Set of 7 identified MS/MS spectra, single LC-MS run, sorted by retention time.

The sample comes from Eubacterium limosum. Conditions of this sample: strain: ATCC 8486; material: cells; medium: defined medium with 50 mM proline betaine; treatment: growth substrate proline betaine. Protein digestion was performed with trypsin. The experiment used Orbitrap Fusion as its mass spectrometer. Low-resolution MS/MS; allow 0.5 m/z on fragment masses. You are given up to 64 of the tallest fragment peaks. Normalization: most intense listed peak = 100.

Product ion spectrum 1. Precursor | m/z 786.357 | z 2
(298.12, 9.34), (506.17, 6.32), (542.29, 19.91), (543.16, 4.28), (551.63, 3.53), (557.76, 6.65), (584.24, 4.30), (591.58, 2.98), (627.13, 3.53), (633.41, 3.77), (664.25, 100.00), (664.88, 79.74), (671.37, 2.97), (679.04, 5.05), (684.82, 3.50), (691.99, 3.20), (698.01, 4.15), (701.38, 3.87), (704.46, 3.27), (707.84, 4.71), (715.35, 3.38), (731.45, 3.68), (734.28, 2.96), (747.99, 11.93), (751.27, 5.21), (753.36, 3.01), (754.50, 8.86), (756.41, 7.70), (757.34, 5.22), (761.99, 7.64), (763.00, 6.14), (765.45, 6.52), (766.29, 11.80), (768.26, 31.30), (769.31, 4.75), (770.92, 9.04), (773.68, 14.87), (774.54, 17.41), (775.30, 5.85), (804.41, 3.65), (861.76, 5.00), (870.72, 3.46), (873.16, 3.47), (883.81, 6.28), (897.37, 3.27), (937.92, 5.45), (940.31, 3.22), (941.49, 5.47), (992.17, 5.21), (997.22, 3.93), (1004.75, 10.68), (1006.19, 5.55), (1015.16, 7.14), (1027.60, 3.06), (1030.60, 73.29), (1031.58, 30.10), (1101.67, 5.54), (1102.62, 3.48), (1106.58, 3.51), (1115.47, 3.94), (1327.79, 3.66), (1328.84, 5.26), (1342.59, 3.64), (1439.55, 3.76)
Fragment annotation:
804.41	y8
1030.60	y10
1101.67	y11
1327.79	y13
664.25	y13^2
542.29	b5
768.26	b7
897.37	b8
543.16	b5 M+1
769.31	b7 M+1
1031.58	y10 M+1
1102.62	y11 M+1
Match: DEPEAPEEGSEALAK
Probability correct: 90%
Close rivals: none found
Molecular formula: C65H102N16O29
Calculated monoisotopic mass: 1570.6999 Da
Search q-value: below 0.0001
From protein: Protein RecA (recA, A0ABT5UK38)
Organism: Eubacterium limosum
Precursor neutral mass: 1570.699 Da

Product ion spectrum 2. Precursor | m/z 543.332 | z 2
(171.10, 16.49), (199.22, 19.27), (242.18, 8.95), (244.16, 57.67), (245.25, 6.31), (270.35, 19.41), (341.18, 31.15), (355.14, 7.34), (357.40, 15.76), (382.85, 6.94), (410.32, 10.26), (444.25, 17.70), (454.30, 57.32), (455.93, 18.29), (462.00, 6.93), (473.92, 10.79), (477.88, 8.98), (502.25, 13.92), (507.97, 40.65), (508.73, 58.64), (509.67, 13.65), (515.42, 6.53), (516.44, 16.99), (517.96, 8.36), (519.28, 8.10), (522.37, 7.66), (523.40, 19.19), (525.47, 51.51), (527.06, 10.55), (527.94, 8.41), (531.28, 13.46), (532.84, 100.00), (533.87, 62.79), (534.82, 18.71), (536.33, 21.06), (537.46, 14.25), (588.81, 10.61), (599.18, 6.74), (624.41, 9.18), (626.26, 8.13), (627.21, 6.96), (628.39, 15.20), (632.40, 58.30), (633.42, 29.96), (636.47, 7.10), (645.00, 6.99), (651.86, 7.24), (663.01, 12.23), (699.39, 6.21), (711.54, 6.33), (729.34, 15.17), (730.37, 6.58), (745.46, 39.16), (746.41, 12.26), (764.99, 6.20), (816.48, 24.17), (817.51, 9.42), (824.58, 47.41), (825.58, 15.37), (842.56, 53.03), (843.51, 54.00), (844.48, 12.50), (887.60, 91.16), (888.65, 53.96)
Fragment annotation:
244.16	y2
357.40	y3
444.25	y4
632.40	y6
745.46	y7
816.48	y8
887.60	y9
199.22	b2
341.18	b4
454.30	b5
729.34	b8
842.56	b9
523.40	b6-18
624.41	b7-18
711.54	b8-18
171.10	a2
242.18	a3
633.42	y6 M+1
730.37	b8 M+1
746.41	y7 M+1
817.51	y8 M+1
888.65	y9 M+1
Match: VVAAISTSIPK
Probability correct: 99%
Close rivals: none found
Molecular formula: C49H88N12O15
Calculated monoisotopic mass: 1084.6492 Da
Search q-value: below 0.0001
Precursor neutral mass: 1084.649 Da

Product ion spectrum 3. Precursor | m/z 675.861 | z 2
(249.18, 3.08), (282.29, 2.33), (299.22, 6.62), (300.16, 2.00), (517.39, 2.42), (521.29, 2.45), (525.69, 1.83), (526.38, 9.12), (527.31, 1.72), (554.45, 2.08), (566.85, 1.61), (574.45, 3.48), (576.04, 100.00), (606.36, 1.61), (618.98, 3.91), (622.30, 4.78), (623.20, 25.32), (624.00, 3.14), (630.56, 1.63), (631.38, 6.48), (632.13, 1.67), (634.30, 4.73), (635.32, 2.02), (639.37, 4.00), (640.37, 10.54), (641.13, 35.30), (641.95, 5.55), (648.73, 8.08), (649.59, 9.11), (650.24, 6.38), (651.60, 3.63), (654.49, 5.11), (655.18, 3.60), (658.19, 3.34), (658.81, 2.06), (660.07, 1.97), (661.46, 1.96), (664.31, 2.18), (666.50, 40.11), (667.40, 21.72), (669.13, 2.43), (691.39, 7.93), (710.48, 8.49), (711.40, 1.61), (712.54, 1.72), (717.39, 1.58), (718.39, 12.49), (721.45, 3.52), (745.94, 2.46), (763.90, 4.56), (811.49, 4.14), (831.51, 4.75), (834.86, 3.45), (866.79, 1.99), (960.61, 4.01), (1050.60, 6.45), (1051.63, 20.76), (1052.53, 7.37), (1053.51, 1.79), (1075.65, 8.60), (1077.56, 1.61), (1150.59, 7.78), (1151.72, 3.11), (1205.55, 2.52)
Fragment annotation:
639.37	y5
710.48	y6
811.49	y7
1150.59	y10
576.04	y10^2
641.13	b6
622.30	y5-17
623.20	b6-18
666.50	p-18^2
641.95	b6 M+1
711.40	y6 M+1
1151.72	y10 M+1
Match: VTPELTAYETVK
Probability correct: 90%
Close rivals: none found
Molecular formula: C61H99N13O21
Calculated monoisotopic mass: 1349.7078 Da
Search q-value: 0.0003
Precursor neutral mass: 1349.707 Da

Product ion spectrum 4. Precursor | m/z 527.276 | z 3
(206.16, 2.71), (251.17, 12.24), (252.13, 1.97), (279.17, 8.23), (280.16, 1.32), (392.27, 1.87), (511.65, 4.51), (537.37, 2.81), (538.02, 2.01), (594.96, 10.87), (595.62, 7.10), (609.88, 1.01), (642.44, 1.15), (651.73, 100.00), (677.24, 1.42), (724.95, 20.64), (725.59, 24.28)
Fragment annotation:
537.37	y9^2
594.96	y10^2
651.73	y11^2
724.95	y12^2
279.17	b2
392.27	b3
251.17	a2
Match: MFLDTANIEEIRK
Probability correct: 90%
Close rivals: none found
Molecular formula: C69H114N18O22S
Calculated monoisotopic mass: 1578.8076 Da
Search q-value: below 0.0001
Precursor neutral mass: 1578.806 Da

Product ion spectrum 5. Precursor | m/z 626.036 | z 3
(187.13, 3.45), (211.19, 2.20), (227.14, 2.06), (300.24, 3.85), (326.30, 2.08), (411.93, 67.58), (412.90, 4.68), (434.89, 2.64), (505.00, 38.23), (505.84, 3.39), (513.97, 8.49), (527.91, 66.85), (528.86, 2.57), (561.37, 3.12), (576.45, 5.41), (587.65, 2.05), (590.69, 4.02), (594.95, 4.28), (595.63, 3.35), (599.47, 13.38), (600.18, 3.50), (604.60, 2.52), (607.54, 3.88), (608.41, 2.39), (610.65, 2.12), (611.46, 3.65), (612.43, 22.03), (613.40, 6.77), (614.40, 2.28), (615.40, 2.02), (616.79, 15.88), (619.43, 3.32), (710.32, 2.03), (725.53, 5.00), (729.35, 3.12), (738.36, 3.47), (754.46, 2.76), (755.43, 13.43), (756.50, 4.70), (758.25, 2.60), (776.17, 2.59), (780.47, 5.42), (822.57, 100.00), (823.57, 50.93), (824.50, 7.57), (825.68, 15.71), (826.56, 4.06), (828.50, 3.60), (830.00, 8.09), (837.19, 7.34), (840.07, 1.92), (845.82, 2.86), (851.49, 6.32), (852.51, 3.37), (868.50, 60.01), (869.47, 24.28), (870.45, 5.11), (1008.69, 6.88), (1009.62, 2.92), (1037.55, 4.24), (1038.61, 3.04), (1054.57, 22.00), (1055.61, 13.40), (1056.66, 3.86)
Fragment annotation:
612.43	y6
725.53	y7
822.57	y8
411.93	y8^2
1008.69	y9
505.00	y9^2
561.37	y10^2
825.68	y15^2
227.14	b2
326.30	b3
755.43	b7
868.50	b8
434.89	b8^2
1054.57	b9
527.91	b9^2
576.45	b10^2
780.47	b14^2
187.13	y2-17
300.24	y3-17
738.36	b7-17
851.49	b8-17
1037.55	b9-17
613.40	y6 M+1
756.50	b7 M+1
823.57	y8 M+1
852.51	b8-17 M+1
869.47	b8 M+1
1009.62	y9 M+1
1038.61	b9-17 M+1
1055.61	b9 M+1
Match: IIVNDAEIWPLPVVIGK
Probability correct: 90%
Close rivals: none found
Molecular formula: C90H146N20O23
Calculated monoisotopic mass: 1875.0870 Da
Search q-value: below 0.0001
Precursor neutral mass: 1875.086 Da

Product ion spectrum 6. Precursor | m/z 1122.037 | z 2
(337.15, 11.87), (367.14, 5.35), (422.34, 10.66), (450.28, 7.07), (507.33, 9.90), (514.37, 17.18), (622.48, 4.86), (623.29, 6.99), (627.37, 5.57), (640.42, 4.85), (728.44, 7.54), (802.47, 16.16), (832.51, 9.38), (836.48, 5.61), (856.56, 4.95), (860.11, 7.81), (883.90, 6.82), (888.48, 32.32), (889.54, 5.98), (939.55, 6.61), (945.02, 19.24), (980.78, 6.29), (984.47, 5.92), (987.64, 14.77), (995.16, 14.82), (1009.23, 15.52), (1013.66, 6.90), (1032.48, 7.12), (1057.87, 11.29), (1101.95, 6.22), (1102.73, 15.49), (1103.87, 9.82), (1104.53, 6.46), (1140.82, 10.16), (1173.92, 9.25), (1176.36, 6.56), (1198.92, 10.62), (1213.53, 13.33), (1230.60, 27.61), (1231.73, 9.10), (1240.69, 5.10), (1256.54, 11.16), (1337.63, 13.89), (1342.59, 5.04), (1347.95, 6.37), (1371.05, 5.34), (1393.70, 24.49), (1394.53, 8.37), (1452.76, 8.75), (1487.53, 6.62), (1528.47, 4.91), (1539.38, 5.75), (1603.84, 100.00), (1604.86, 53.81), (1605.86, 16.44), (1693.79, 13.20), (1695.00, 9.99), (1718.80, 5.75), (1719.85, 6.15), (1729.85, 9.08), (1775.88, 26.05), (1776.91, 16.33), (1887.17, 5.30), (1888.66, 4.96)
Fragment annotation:
367.14	y3
514.37	y4
627.37	y5
728.44	y6
888.48	y7
987.64	y8
1102.73	y9
1230.60	y10
1393.70	y11
1603.84	y13
802.47	y13^2
1718.80	y14
860.11	y14^2
1775.88	y15
945.02	y16^2
980.78	y17^2
1009.23	y18^2
1057.87	y19^2
640.42	b7
1013.66	b10
1256.54	b12
1729.85	b16
1213.53	y10-17
337.15	b4-18
450.28	b5-18
507.33	b6-18
622.48	b7-18
623.29	b7-17
832.51	b9-18
1337.63	b13-18
889.54	y7 M+1
1103.87	y9 M+1
1231.73	y10 M+1
1394.53	y11 M+1
1604.86	y13 M+1
1719.85	y14 M+1
1776.91	y15 M+1
Match: EPGALGDPLYQDVC(+57.02)TIFYGK
Probability correct: 99%
Close rivals: none found
Molecular formula: C102H151N23O32S
Calculated monoisotopic mass: 2242.0616 Da
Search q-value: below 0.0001
From protein: Pyruvate:ferredoxin oxidoreductase (nifJ, A0AAC9W427)
Organism: Eubacterium limosum
Precursor neutral mass: 2242.059 Da

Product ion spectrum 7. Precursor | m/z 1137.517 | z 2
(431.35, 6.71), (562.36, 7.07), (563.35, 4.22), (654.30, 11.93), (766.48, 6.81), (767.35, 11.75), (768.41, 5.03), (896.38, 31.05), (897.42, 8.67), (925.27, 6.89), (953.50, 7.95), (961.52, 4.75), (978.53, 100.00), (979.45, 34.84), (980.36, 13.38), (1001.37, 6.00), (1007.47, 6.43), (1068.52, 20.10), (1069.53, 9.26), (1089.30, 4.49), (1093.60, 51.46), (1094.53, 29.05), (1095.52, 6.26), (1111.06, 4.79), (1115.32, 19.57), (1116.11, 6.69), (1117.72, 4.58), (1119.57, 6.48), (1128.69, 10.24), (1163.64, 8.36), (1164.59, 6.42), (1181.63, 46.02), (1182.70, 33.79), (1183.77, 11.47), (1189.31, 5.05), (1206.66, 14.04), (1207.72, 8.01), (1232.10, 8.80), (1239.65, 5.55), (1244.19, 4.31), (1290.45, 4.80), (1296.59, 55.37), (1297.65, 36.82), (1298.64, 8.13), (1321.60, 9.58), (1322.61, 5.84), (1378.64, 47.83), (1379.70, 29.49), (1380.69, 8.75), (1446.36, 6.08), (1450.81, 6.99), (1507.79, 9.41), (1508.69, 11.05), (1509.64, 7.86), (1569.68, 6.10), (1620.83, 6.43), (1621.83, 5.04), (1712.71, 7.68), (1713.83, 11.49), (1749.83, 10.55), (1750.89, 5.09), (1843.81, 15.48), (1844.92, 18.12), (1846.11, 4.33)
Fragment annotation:
431.35	y4
562.36	y5
766.48	y7
978.53	y9
1093.60	y10
1206.66	y11
1321.60	y12
1378.64	y13
1507.79	y14
1620.83	y15
1749.83	y16
654.30	b5
767.35	b6
896.38	b7
953.50	b8
1068.52	b9
1181.63	b10
1296.59	b11
1508.69	b13
1712.71	b15
1843.81	b16
961.52	y9-17
1163.64	b10-18
1128.69	p-18^2
768.41	b6 M+1
897.42	b7 M+1
979.45	y9 M+1
1069.53	b9 M+1
1094.53	y10 M+1
1182.70	b10 M+1
1207.72	y11 M+1
1297.65	b11 M+1
1322.61	y12 M+1
1379.70	y13 M+1
1509.64	b13 M+1
1621.83	y15 M+1
1750.89	y16 M+1
1844.92	b16 M+1
Match: DFYVELEGDLDPDGFMGLNK
Probability correct: 99%
Close rivals: none found
Molecular formula: C102H148N22O35S
Calculated monoisotopic mass: 2273.0198 Da
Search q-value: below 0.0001
Precursor neutral mass: 2273.019 Da